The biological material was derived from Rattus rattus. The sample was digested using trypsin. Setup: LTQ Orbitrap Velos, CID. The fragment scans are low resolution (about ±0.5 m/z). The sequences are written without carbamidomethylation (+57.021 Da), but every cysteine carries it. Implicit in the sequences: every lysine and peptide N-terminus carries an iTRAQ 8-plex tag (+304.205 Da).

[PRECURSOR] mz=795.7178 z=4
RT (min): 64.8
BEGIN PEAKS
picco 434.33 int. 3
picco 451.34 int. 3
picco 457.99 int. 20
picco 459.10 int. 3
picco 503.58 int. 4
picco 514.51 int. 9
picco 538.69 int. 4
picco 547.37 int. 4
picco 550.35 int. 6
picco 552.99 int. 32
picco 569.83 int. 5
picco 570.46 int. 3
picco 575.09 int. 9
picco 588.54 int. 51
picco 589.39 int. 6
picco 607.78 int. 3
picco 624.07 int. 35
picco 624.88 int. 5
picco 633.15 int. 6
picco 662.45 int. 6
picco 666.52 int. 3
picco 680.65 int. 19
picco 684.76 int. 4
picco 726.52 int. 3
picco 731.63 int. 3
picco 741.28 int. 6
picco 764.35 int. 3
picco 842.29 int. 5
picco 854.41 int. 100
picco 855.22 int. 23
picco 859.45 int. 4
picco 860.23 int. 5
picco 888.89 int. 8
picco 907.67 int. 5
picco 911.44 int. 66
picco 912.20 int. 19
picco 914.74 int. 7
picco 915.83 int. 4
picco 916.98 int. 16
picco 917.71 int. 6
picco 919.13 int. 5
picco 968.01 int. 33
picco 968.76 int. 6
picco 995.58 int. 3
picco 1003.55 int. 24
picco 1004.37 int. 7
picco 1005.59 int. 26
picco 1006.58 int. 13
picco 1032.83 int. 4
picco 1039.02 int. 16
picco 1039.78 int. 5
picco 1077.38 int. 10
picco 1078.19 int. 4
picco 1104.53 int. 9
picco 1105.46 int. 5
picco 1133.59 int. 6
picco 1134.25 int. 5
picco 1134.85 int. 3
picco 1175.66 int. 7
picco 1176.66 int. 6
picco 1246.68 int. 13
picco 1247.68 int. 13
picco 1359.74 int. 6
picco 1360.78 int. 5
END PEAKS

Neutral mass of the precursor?
The neutral mass is 3178.842 Da, from (m/z − 1.00728) × 4.

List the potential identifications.
EIDIDDVAAINPELVQLLPLRPK (99%)

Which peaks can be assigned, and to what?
{"854.41": "y12++", "911.44": "y13++", "588.54": "b8++", "624.07": "b9++", "968.01": "y14++", "552.99": "b7++", "1005.59": "b6", "1003.55": "y15++", "457.99": "y5++", "680.65": "b10++", "1039.02": "y16++", "1246.68": "b9", "1247.68": "b9 isotope", "1006.58": "b6 isotope", "1077.38": "b17++", "1104.53": "b7", "514.51": "y6++", "1175.66": "b8", "914.74": "y5", "662.45": "b3", "1176.66": "b8 isotope", "1359.74": "b10", "1105.46": "b7 isotope", "1360.78": "b10 isotope", "915.83": "y5 isotope", "547.37": "b2", "451.34": "y1"}

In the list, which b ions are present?
b2, b3, b6, b7, b8, b9, b10 and b17.

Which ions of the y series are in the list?
y1, y5, y6, y12, y13, y14, y15 and y16.

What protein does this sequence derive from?
Kinesin-like protein (Kif2c, D3ZQG8, Rattus norvegicus), residues 52 to 74.

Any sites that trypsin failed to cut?
None were missed.